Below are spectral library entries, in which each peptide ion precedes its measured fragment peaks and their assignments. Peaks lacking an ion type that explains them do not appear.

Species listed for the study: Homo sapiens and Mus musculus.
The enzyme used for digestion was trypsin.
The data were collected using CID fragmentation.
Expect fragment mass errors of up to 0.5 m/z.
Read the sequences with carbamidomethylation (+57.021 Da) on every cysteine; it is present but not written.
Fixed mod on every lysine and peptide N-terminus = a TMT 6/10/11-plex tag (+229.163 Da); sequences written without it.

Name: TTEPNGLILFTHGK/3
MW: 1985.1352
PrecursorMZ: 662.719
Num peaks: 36
285.7 28 y3(2+)
336.2 8 y4(2+)
376.2 13 y1
409.8 10 y5(2+)
415.3 21 y2-H2O or b6(2+)
432.1 4 b2
433.2 100 y2
434.2 11 y2 M+1
462.9 12 b7-H2O(2+)
466.1 15 y6(2+)
471.7 48 b7(2+)
522.9 8 y7(2+)
528.2 56 b8(2+)
561.2 17 b3
570.3 61 y3
571.4 12 y3 M+1
575.9 3 b9-H2O(2+)
585.0 20 b9(2+)
656.8 61 prec-H2O(3+)
671.4 37 y4
709.1 10 b11(2+)
713.5 19 y11(2+)
777.5 12 b12(2+)
806.3 13 b13(2+)
818.6 44 y5
819.7 9 y5 M+1
828.5 5 y13(2+)
931.5 20 y6
932.4 6 y6 M+1
942.5 51 b7
943.6 13 b7 M+1
1055.4 35 b8
1168.5 20 b9
1315.6 10 b10
1416.5 10 b11
1417.5 5 b11 M+1
Match confidence: very high

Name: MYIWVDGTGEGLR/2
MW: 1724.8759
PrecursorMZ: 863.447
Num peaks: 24
333.3 2 a1
345.1 9 y3
361.2 10 b1
496.2 4 a2
524.2 19 b2
525.4 3 b2 M+1
531.2 1 y5
609.4 6 a3
671.2 3 y7-H2O
689.5 100 y7
804.4 9 y8
805.5 3 y8 M+1
823.4 13 b4
824.5 4 b4 M+1
854.4 7 prec-H2O(2+)
903.4 8 y9
922.4 9 b5
923.4 4 b5 M+1
1037.5 61 b6
1038.6 27 b6 M+1
1089.5 22 y10
1090.5 5 y10 M+1
1202.4 12 y11
1203.4 5 y11 M+1
Match confidence: very high

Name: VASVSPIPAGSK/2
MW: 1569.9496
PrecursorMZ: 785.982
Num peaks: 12
329.1 15 b1
376.2 14 y1
487.2 50 b3
520.3 14 y3
568.3 23 b4-H2O
586.3 27 b4
673.3 70 b5
688.3 100 y5
777.3 83 prec-H2O(2+)
883.5 37 b7
898.5 60 y7
985.4 17 y8
Match confidence: very high